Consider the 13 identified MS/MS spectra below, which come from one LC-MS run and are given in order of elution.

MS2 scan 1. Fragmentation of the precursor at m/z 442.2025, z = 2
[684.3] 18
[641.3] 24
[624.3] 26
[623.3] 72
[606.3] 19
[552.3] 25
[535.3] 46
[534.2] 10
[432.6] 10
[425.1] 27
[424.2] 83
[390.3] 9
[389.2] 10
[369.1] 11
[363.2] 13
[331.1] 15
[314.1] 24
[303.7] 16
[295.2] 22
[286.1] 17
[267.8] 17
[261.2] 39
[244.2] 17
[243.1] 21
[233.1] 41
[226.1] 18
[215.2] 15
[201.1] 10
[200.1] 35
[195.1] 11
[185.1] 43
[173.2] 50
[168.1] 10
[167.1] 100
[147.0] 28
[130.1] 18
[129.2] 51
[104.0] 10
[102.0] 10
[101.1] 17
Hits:
* EMAQYNK [very strong]
PTMs: none
Chemical formula: C37H58N10O13S
Backbone bonds with an ion: 5 of 6
Order not fixed by the main ion series: E1-M2
Peaks accounted for:
[684.3] 18 ?
[641.3] 24 ?
[624.3] 26 y5+ 13C
[623.3] 72 y5+
[606.3] 19 b5-NH3+ or y5-NH3+
[552.3] 25 y4+
[535.3] 46 ?
[534.2] 10 ?
[432.6] 10 ?
[425.1] 27 y3+ 13C
[424.2] 83 y3+
[390.3] 9 ?
[389.2] 10 ?
[369.1] 11 ?
[363.2] 13 ?
[331.1] 15 ?
[314.1] 24 b3-H2O+
[303.7] 16 ?
[295.2] 22 ?
[286.1] 17 ?
[267.8] 17 ?
[261.2] 39 y2+
[244.2] 17 ?
[243.1] 21 b2-H2O+ or y2-H2O+
[233.1] 41 a2+
[226.1] 18 ?
[215.2] 15 ?
[201.1] 10 ?
[200.1] 35 ?
[195.1] 11 ?
[185.1] 43 ?
[173.2] 50 ?
[168.1] 10 ?
[167.1] 100 ?
[147.0] 28 y1+
[130.1] 18 ?
[129.2] 51 ?
[104.0] 10 immonium M
[102.0] 10 ?
[101.1] 17 ?

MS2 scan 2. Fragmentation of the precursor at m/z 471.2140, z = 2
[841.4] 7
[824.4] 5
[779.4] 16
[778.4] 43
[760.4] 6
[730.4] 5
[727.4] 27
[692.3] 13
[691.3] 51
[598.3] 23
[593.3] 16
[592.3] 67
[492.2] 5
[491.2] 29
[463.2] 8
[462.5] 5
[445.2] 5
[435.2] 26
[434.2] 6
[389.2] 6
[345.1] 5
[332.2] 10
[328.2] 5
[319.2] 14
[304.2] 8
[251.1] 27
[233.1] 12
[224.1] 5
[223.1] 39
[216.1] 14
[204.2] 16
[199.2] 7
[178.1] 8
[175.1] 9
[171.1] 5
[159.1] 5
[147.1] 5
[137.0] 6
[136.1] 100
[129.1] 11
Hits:
* YSVTGDDGK [very strong]
PTMs: none
Chemical formula: C39H60N10O17
Backbone bonds with an ion: 8 of 8
Order not fixed by the main ion series: none
Peaks accounted for:
[841.4] 7 ?
[824.4] 5 ?
[779.4] 16 y8+ 13C
[778.4] 43 y8+
[760.4] 6 y8-H2O+
[730.4] 5 ?
[727.4] 27 ?
[692.3] 13 y7+ 13C
[691.3] 51 y7+
[598.3] 23 ?
[593.3] 16 y6+ 13C
[592.3] 67 y6+
[492.2] 5 y5+ 13C
[491.2] 29 y5+
[463.2] 8 ?
[462.5] 5 ?
[445.2] 5 ?
[435.2] 26 ?
[434.2] 6 y4+
[389.2] 6 ?
[345.1] 5 ?
[332.2] 10 b3-H2O+
[328.2] 5 ?
[319.2] 14 y3+
[304.2] 8 ?
[251.1] 27 b2+
[233.1] 12 b2-H2O+
[224.1] 5 ?
[223.1] 39 a2+
[216.1] 14 ?
[204.2] 16 y2+
[199.2] 7 ?
[178.1] 8 ?
[175.1] 9 ?
[171.1] 5 ?
[159.1] 5 ?
[147.1] 5 y1+
[137.0] 6 ?
[136.1] 100 ?
[129.1] 11 y1-H2O+

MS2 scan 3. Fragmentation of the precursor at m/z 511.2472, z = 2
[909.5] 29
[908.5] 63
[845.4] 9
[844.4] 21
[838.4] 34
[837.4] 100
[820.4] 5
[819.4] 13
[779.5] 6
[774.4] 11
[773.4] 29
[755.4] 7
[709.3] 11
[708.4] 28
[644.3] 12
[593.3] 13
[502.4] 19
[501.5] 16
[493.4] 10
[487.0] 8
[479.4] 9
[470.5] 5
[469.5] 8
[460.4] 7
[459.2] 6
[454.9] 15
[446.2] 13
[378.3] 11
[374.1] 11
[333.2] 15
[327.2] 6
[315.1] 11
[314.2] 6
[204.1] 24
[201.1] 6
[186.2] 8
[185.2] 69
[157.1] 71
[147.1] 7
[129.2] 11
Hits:
* LAEDM[Oxidation]LEGK [very strong]
PTMs: oxidation on M5
Chemical formula: C42H72N10O17S
Backbone bonds with an ion: 8 of 8
Order not fixed by the main ion series: none
Peaks accounted for:
[909.5] 29 y8+ 13C
[908.5] 63 y8+
[845.4] 9 ?
[844.4] 21 ?
[838.4] 34 y7+ 13C
[837.4] 100 y7+
[820.4] 5 ?
[819.4] 13 y7-H2O+
[779.5] 6 ?
[774.4] 11 ?
[773.4] 29 ?
[755.4] 7 ?
[709.3] 11 y6+ 13C
[708.4] 28 y6+
[644.3] 12 ?
[593.3] 13 y5+
[502.4] 19 prec-H2O++
[501.5] 16 ?
[493.4] 10 ?
[487.0] 8 ?
[479.4] 9 ?
[470.5] 5 ?
[469.5] 8 ?
[460.4] 7 ?
[459.2] 6 ?
[454.9] 15 y8++
[446.2] 13 y4+
[378.3] 11 ?
[374.1] 11 ?
[333.2] 15 y3+
[327.2] 6 ?
[315.1] 11 y3-H2O+
[314.2] 6 b3+
[204.1] 24 y2+
[201.1] 6 ?
[186.2] 8 ?
[185.2] 69 b2+
[157.1] 71 a2+
[147.1] 7 y1+
[129.2] 11 y1-H2O+

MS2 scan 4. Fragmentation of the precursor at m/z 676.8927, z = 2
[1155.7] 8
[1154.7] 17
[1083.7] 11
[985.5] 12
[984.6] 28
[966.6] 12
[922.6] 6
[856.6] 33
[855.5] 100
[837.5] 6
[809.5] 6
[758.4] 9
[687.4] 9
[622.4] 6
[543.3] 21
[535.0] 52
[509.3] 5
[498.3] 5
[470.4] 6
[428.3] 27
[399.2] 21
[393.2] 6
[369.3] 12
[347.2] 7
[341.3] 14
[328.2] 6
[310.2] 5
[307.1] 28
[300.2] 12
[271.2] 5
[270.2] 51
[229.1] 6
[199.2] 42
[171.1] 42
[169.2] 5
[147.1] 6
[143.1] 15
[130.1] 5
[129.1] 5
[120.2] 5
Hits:
* VVAVEPAGSPVLSK [very strong]
PTMs: none
Chemical formula: C61H105N15O19
Backbone bonds with an ion: 9 of 13
Order not fixed by the main ion series: G8-S9, P10-V11, L12-S13
Peaks accounted for:
[1155.7] 8 y12+ 13C
[1154.7] 17 y12+
[1083.7] 11 y11+
[985.5] 12 y10+ 13C
[984.6] 28 y10+
[966.6] 12 ?
[922.6] 6 ?
[856.6] 33 y9+ 13C
[855.5] 100 y9+
[837.5] 6 y9-H2O+
[809.5] 6 ?
[758.4] 9 y8+
[687.4] 9 y7+
[622.4] 6 ?
[543.3] 21 y5+
[535.0] 52 ?
[509.3] 5 ?
[498.3] 5 b5+
[470.4] 6 a5+
[428.3] 27 y4-H2O+ or y9++
[399.2] 21 ?
[393.2] 6 ?
[369.3] 12 b4+
[347.2] 7 y3+
[341.3] 14 a4+
[328.2] 6 ?
[310.2] 5 ?
[307.1] 28 ?
[300.2] 12 ?
[271.2] 5 ?
[270.2] 51 b3+
[229.1] 6 ?
[199.2] 42 b2+
[171.1] 42 a2+
[169.2] 5 ?
[147.1] 6 y1+
[143.1] 15 ?
[130.1] 5 ?
[129.1] 5 y1-H2O+
[120.2] 5 ?

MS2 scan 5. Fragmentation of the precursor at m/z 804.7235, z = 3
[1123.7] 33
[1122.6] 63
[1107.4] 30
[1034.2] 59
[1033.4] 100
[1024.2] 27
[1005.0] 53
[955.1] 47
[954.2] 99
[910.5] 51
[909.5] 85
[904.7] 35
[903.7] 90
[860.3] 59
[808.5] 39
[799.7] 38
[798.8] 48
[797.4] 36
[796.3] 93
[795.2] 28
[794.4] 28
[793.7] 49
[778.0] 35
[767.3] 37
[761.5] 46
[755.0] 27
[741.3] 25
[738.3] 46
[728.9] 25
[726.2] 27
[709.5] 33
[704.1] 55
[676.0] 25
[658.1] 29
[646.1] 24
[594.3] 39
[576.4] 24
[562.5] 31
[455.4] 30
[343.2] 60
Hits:
* LSM[Oxidation]GTTSNPTGNINVLSDNHPAR [very strong]
PTMs: oxidation on M3
Chemical formula: C98H162N32O37S
Backbone bonds with an ion: 14 of 22
Order not fixed by the main ion series: G4-T5, P9-T10, G11-I13, N14-V15, N19-H20, P21-R23
Peaks accounted for:
[1123.7] 33 y10+ 13C
[1122.6] 63 y10+
[1107.4] 30 ?
[1034.2] 59 ?
[1033.4] 100 y20++
[1024.2] 27 y20-H2O++
[1005.0] 53 ?
[955.1] 47 ?
[954.2] 99 y18++
[910.5] 51 y8+ 13C
[909.5] 85 y8+
[904.7] 35 ?
[903.7] 90 y17++
[860.3] 59 y16++
[808.5] 39 b8+
[799.7] 38 ?
[798.8] 48 prec-H2O+++
[797.4] 36 y7+ 13C
[796.3] 93 y7+
[795.2] 28 ?
[794.4] 28 ?
[793.7] 49 ?
[778.0] 35 ?
[767.3] 37 y22+++
[761.5] 46 ?
[755.0] 27 ?
[741.3] 25 ?
[738.3] 46 y21+++
[728.9] 25 ?
[726.2] 27 ?
[709.5] 33 y6+
[704.1] 55 y13++
[676.0] 25 ?
[658.1] 29 ?
[646.1] 24 b13++
[594.3] 39 y5+
[576.4] 24 y5-H2O+
[562.5] 31 ?
[455.4] 30 ?
[343.2] 60 y3+

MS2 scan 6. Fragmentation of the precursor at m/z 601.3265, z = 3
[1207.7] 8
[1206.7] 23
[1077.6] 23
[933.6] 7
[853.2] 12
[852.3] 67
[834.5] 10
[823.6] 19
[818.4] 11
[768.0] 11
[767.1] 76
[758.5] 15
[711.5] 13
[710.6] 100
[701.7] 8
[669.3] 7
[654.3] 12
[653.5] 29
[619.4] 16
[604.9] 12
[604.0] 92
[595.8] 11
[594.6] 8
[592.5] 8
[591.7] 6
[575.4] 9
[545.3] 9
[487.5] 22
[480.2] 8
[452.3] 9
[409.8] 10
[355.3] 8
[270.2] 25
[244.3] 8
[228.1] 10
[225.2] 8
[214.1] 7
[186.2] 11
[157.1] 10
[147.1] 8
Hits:
* VGLLNVGSEDAKGNSTLK [very strong]
PTMs: none
Chemical formula: C76H132N22O28
Backbone bonds with an ion: 10 of 17
Order not fixed by the main ion series: N5-V6, S8-E9, A11-K12, G13-L17
Peaks accounted for:
[1207.7] 8 y12+ 13C
[1206.7] 23 y12+
[1077.6] 23 ?
[933.6] 7 y9+
[853.2] 12 ?
[852.3] 67 y17++
[834.5] 10 ?
[823.6] 19 y16++
[818.4] 11 y8+
[768.0] 11 ?
[767.1] 76 y15++
[758.5] 15 ?
[711.5] 13 ?
[710.6] 100 y14++
[701.7] 8 ?
[669.3] 7 ?
[654.3] 12 ?
[653.5] 29 b7+ or y13++
[619.4] 16 y6+
[604.9] 12 ?
[604.0] 92 y12++
[595.8] 11 ?
[594.6] 8 ?
[592.5] 8 b12++
[591.7] 6 ?
[575.4] 9 y11++
[545.3] 9 y5-NH3+
[487.5] 22 ?
[480.2] 8 b5-NH3+
[452.3] 9 ?
[409.8] 10 y8++
[355.3] 8 ?
[270.2] 25 b3+
[244.3] 8 ?
[228.1] 10 ?
[225.2] 8 ?
[214.1] 7 ?
[186.2] 11 ?
[157.1] 10 b2+
[147.1] 8 y1+

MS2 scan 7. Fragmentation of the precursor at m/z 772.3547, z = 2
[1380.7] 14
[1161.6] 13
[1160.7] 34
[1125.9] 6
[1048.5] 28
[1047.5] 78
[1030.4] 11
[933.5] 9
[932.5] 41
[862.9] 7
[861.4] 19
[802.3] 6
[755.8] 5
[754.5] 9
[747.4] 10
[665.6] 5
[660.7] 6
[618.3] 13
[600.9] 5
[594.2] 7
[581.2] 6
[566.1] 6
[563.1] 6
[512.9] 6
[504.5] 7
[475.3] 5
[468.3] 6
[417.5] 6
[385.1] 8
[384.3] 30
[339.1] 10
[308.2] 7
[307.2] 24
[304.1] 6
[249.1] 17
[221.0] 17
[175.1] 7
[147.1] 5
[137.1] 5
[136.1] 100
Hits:
* YGYIDANENSLER [very strong]
PTMs: none
Chemical formula: C66H98N18O25
Backbone bonds with an ion: 12 of 12
Order not fixed by the main ion series: none
Peaks accounted for:
[1380.7] 14 y12+
[1161.6] 13 y10+ 13C
[1160.7] 34 y10+
[1125.9] 6 ?
[1048.5] 28 y9+ 13C
[1047.5] 78 y9+
[1030.4] 11 y9-NH3+
[933.5] 9 y8+ 13C
[932.5] 41 y8+
[862.9] 7 ?
[861.4] 19 y7+
[802.3] 6 ?
[755.8] 5 ?
[754.5] 9 ?
[747.4] 10 y6+
[665.6] 5 ?
[660.7] 6 ?
[618.3] 13 y5+
[600.9] 5 ?
[594.2] 7 b5-H2O+
[581.2] 6 y10++
[566.1] 6 ?
[563.1] 6 ?
[512.9] 6 ?
[504.5] 7 y4+
[475.3] 5 ?
[468.3] 6 ?
[417.5] 6 y3+
[385.1] 8 b3+ 13C
[384.3] 30 b3+
[339.1] 10 ?
[308.2] 7 ?
[307.2] 24 ?
[304.1] 6 y2+
[249.1] 17 ?
[221.0] 17 b2+
[175.1] 7 y1+
[147.1] 5 ?
[137.1] 5 ?
[136.1] 100 ?

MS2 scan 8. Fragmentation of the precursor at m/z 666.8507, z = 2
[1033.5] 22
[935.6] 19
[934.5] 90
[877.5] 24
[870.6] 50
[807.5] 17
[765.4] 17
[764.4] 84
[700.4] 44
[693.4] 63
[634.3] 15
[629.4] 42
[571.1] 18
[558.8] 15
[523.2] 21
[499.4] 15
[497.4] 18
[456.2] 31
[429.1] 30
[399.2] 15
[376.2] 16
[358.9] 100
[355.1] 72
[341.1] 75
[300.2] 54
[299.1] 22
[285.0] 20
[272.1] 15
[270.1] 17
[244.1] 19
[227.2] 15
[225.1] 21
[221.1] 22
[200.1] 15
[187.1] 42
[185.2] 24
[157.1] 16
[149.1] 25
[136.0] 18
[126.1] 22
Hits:
* GEIVGIAGLM[Oxidation]GSGR [very strong]
PTMs: oxidation on M10
Chemical formula: C55H97N17O19S
Backbone bonds with an ion: 8 of 13
Order not fixed by the main ion series: G1-E2, G8-L9, G11-R14
Peaks accounted for:
[1033.5] 22 y11+
[935.6] 19 y10+ 13C
[934.5] 90 y10+
[877.5] 24 y9+
[870.6] 50 ?
[807.5] 17 ?
[765.4] 17 y8+ 13C
[764.4] 84 y8+
[700.4] 44 ?
[693.4] 63 y7+
[634.3] 15 ?
[629.4] 42 ?
[571.1] 18 ?
[558.8] 15 ?
[523.2] 21 y5+
[499.4] 15 ?
[497.4] 18 ?
[456.2] 31 b5+
[429.1] 30 ?
[399.2] 15 b4+
[376.2] 16 y4+
[358.9] 100 ?
[355.1] 72 ?
[341.1] 75 ?
[300.2] 54 b3+
[299.1] 22 ?
[285.0] 20 ?
[272.1] 15 a3+
[270.1] 17 ?
[244.1] 19 ?
[227.2] 15 ?
[225.1] 21 ?
[221.1] 22 ?
[200.1] 15 ?
[187.1] 42 b2+
[185.2] 24 ?
[157.1] 16 y1-H2O+
[149.1] 25 ?
[136.0] 18 ?
[126.1] 22 ?

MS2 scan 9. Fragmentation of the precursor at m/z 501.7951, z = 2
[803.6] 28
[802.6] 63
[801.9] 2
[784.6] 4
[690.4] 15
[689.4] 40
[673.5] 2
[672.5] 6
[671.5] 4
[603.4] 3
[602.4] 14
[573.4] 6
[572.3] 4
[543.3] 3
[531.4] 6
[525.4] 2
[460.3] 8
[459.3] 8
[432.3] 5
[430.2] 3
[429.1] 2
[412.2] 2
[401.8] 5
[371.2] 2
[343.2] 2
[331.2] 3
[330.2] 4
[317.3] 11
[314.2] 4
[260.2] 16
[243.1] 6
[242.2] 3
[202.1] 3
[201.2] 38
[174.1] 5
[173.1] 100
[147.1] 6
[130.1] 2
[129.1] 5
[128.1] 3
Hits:
* SILSAVDGIK [very strong]
PTMs: none
Chemical formula: C44H79N11O15
Backbone bonds with an ion: 8 of 9
Order not fixed by the main ion series: S1-I2
Peaks accounted for:
[803.6] 28 y8+ 13C
[802.6] 63 y8+
[801.9] 2 ?
[784.6] 4 y8-H2O+
[690.4] 15 y7+ 13C
[689.4] 40 y7+
[673.5] 2 y7-NH3+ 13C
[672.5] 6 y7-NH3+
[671.5] 4 y7-H2O+
[603.4] 3 y6+ 13C
[602.4] 14 y6+
[573.4] 6 ?
[572.3] 4 ?
[543.3] 3 ?
[531.4] 6 y5+
[525.4] 2 ?
[460.3] 8 ?
[459.3] 8 ?
[432.3] 5 y4+
[430.2] 3 ?
[429.1] 2 ?
[412.2] 2 ?
[401.8] 5 y8++
[371.2] 2 ?
[343.2] 2 ?
[331.2] 3 ?
[330.2] 4 ?
[317.3] 11 y3+
[314.2] 4 b3+
[260.2] 16 y2+
[243.1] 6 y2-NH3+
[242.2] 3 y2-H2O+
[202.1] 3 ?
[201.2] 38 b2+
[174.1] 5 ?
[173.1] 100 a2+
[147.1] 6 y1+
[130.1] 2 ?
[129.1] 5 y1-H2O+
[128.1] 3 ?

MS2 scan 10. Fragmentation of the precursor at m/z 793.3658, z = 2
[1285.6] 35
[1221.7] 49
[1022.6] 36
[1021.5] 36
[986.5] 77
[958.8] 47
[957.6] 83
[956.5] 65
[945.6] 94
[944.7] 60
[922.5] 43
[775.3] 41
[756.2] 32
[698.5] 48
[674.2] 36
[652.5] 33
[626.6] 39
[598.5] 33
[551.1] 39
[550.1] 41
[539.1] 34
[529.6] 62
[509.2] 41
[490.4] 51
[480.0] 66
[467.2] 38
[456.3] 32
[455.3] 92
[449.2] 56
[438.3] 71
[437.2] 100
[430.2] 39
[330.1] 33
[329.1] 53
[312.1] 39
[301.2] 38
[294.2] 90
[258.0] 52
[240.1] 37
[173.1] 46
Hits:
* TAQEAVDFMIADM[Oxidation]K [strong]
PTMs: oxidation on M13
Chemical formula: C67H108N16O24S2
Backbone bonds with an ion: 5 of 13
Order not fixed by the main ion series: T1-A2, A5-V6, D7-D12, M13-K14
Peaks accounted for:
[1285.6] 35 y11+
[1221.7] 49 ?
[1022.6] 36 ?
[1021.5] 36 ?
[986.5] 77 y8+
[958.8] 47 ?
[957.6] 83 ?
[956.5] 65 ?
[945.6] 94 ?
[944.7] 60 ?
[922.5] 43 ?
[775.3] 41 ?
[756.2] 32 ?
[698.5] 48 ?
[674.2] 36 ?
[652.5] 33 ?
[626.6] 39 ?
[598.5] 33 ?
[551.1] 39 ?
[550.1] 41 ?
[539.1] 34 ?
[529.6] 62 ?
[509.2] 41 ?
[490.4] 51 ?
[480.0] 66 ?
[467.2] 38 ?
[456.3] 32 ?
[455.3] 92 ?
[449.2] 56 ?
[438.3] 71 ?
[437.2] 100 ?
[430.2] 39 b4+
[330.1] 33 ?
[329.1] 53 ?
[312.1] 39 ?
[301.2] 38 b3+
[294.2] 90 y2+
[258.0] 52 ?
[240.1] 37 ?
[173.1] 46 b2+

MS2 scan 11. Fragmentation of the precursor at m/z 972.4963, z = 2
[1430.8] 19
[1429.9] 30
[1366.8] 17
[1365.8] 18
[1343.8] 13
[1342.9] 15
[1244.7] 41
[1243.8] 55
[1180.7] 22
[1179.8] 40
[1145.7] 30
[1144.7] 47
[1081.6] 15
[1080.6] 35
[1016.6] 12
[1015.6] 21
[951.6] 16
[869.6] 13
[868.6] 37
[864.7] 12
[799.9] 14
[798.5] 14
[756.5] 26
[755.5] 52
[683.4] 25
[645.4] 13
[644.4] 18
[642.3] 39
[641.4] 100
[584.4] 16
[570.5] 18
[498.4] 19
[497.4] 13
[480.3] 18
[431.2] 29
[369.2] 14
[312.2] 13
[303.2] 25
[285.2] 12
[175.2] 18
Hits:
* ETVGQSVVEM[Oxidation]LNPIQQR [very strong]
PTMs: oxidation on M10
Chemical formula: C81H138N24O29S
Backbone bonds with an ion: 11 of 16
Order not fixed by the main ion series: E1-Q5, P13-I14
Peaks accounted for:
[1430.8] 19 y12+ 13C
[1429.9] 30 y12+
[1366.8] 17 ?
[1365.8] 18 ?
[1343.8] 13 y11+ 13C
[1342.9] 15 y11+
[1244.7] 41 y10+ 13C
[1243.8] 55 y10+
[1180.7] 22 ?
[1179.8] 40 ?
[1145.7] 30 y9+ 13C
[1144.7] 47 y9+
[1081.6] 15 ?
[1080.6] 35 ?
[1016.6] 12 y8+ 13C
[1015.6] 21 y8+
[951.6] 16 ?
[869.6] 13 y7+ 13C
[868.6] 37 y7+
[864.7] 12 ?
[799.9] 14 ?
[798.5] 14 ?
[756.5] 26 y6+ 13C
[755.5] 52 y6+
[683.4] 25 b7-H2O+
[645.4] 13 ?
[644.4] 18 ?
[642.3] 39 y5+ 13C
[641.4] 100 y5+
[584.4] 16 b6-H2O+
[570.5] 18 ?
[498.4] 19 b5-NH3+
[497.4] 13 b5-H2O+
[480.3] 18 ?
[431.2] 29 y3+
[369.2] 14 b4-H2O+
[312.2] 13 b3-H2O+
[303.2] 25 y2+
[285.2] 12 y2-H2O+
[175.2] 18 y1+

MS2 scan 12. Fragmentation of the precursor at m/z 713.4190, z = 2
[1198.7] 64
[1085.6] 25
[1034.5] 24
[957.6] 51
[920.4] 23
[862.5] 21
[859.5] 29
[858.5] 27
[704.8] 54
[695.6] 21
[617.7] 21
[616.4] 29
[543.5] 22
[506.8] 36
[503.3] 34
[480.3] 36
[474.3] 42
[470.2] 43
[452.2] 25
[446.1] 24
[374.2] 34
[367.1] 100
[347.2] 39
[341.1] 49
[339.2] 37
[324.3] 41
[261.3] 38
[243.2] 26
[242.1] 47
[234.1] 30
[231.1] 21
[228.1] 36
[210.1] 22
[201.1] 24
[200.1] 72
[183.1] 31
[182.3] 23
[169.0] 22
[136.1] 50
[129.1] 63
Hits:
* QVLQVEIIELNK [very strong]
PTMs: none
Chemical formula: C64H112N16O20
Backbone bonds with an ion: 8 of 11
Order not fixed by the main ion series: Q1-V2, E6-I7, N11-K12
Peaks accounted for:
[1198.7] 64 y10+
[1085.6] 25 y9+
[1034.5] 24 b9-H2O+
[957.6] 51 y8+
[920.4] 23 ?
[862.5] 21 ?
[859.5] 29 ?
[858.5] 27 y7+
[704.8] 54 prec-H2O++
[695.6] 21 ?
[617.7] 21 ?
[616.4] 29 y5+
[543.5] 22 y9++
[506.8] 36 ?
[503.3] 34 y4+
[480.3] 36 ?
[474.3] 42 ?
[470.2] 43 ?
[452.2] 25 b4-NH3+
[446.1] 24 ?
[374.2] 34 y3+
[367.1] 100 ?
[347.2] 39 ?
[341.1] 49 b3+
[339.2] 37 ?
[324.3] 41 b3-NH3+
[261.3] 38 y2+
[243.2] 26 ?
[242.1] 47 ?
[234.1] 30 ?
[231.1] 21 ?
[228.1] 36 b2+
[210.1] 22 b2-H2O+
[201.1] 24 ?
[200.1] 72 a2+
[183.1] 31 ?
[182.3] 23 ?
[169.0] 22 ?
[136.1] 50 ?
[129.1] 63 y1-H2O+

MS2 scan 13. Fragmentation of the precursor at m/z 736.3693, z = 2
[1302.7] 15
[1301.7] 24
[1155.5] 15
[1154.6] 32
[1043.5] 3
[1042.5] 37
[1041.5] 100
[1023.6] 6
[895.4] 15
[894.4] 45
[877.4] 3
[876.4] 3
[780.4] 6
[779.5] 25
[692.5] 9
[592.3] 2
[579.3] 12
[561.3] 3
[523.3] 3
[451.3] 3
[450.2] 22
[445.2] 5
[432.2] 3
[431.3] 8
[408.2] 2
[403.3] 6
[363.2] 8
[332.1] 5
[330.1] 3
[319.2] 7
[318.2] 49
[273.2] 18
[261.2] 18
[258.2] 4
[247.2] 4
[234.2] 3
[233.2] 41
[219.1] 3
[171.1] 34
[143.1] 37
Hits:
* AVFLFDSLESSEK [very strong]
PTMs: none
Chemical formula: C67H102N14O23
Backbone bonds with an ion: 9 of 12
Order not fixed by the main ion series: A1-V2, S11-K13
Peaks accounted for:
[1302.7] 15 y11+ 13C
[1301.7] 24 y11+
[1155.5] 15 y10+ 13C
[1154.6] 32 y10+
[1043.5] 3 ?
[1042.5] 37 y9+ 13C
[1041.5] 100 y9+
[1023.6] 6 y9-H2O+
[895.4] 15 y8+ 13C
[894.4] 45 y8+
[877.4] 3 y8-NH3+
[876.4] 3 y8-H2O+
[780.4] 6 b7+
[779.5] 25 y7+
[692.5] 9 y6+
[592.3] 2 ?
[579.3] 12 y5+
[561.3] 3 y5-H2O+
[523.3] 3 ?
[451.3] 3 y4+ 13C
[450.2] 22 y4+
[445.2] 5 ?
[432.2] 3 ?
[431.3] 8 b4+
[408.2] 2 ?
[403.3] 6 a4+
[363.2] 8 y3+
[332.1] 5 ?
[330.1] 3 ?
[319.2] 7 ?
[318.2] 49 b3+
[273.2] 18 ?
[261.2] 18 ?
[258.2] 4 y2-H2O+
[247.2] 4 ?
[234.2] 3 ?
[233.2] 41 ?
[219.1] 3 ?
[171.1] 34 b2+
[143.1] 37 a2+

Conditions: Conditions of this sample: organism: Ruminiclostridium cellulolyticum + Desulfovibrio vulgaris + Methanospirillum hungatei + Methanosaeta concilii; strain: H10 + Hildenborough + JF-1 + GP6; material: cells (quad-culture cell pellet); medium: modified VM medium with 10 g/L cellulose. Digestion of the proteins employed trypsin. MS2 spectra: HCD, acquired on LTQ Orbitrap Elite. Expect fragment mass errors of up to 0.5 m/z.